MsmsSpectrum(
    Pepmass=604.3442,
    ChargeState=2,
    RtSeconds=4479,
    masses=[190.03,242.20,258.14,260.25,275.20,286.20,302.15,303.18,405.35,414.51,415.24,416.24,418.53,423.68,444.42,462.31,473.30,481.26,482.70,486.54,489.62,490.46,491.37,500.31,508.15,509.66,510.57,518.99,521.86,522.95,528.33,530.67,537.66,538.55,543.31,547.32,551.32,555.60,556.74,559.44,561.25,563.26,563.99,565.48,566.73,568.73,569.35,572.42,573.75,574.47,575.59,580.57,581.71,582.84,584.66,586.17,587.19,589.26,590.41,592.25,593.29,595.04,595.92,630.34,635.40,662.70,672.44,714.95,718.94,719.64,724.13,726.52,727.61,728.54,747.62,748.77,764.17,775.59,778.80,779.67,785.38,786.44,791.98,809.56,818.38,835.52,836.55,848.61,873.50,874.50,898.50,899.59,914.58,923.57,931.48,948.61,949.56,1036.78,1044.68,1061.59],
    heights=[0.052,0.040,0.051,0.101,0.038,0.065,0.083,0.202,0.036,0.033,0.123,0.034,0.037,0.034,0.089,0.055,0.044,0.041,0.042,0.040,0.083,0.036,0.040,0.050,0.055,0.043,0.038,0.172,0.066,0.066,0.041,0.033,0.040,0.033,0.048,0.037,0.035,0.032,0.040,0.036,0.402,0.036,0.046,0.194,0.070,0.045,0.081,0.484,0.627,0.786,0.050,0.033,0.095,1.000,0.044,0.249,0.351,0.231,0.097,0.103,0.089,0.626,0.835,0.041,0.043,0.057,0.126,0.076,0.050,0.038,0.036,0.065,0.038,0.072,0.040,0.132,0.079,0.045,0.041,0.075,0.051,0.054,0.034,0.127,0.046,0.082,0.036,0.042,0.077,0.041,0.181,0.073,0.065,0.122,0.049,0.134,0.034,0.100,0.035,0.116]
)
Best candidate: [Carbamyl]-QLNHVEAIIK [good]
Modifications: carbamylation on the N-terminus
Molecular formula: C53H90N16O16
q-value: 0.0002
From protein: Signal recognition particle protein (ffh, P37105)
Residues: 372-381
Taxon: Bacillus subtilis
Order taken from the database: none
Annotated peaks: [(595.04, "parent-18^2"), (518.99, "y9^2"), (948.61, "b8"), (809.56, "y7"), (672.44, "y6"), (923.57, "y8"), (1061.59, "b9"), (260.25, "y2"), (1036.78, "y9"), (444.42, "y4"), (835.52, "b7"), (931.48, "b8-17"), (635.40, "b5"), (242.20, "y2-18"), (836.55, "b7+i"), (1044.68, "b9-17"), (949.56, "b8+i")]

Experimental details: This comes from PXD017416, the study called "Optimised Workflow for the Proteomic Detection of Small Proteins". The sample derives from Bacillus subtilis subsp. subtilis str. 168. Conditions of this sample: strain: 168 trp+; material: cells; extract: Lys-C digest; method: LTQ Orbitrap Elite, CID. Fragmentation: CID. Fragment masses are of low resolution, good to about 0.5 m/z.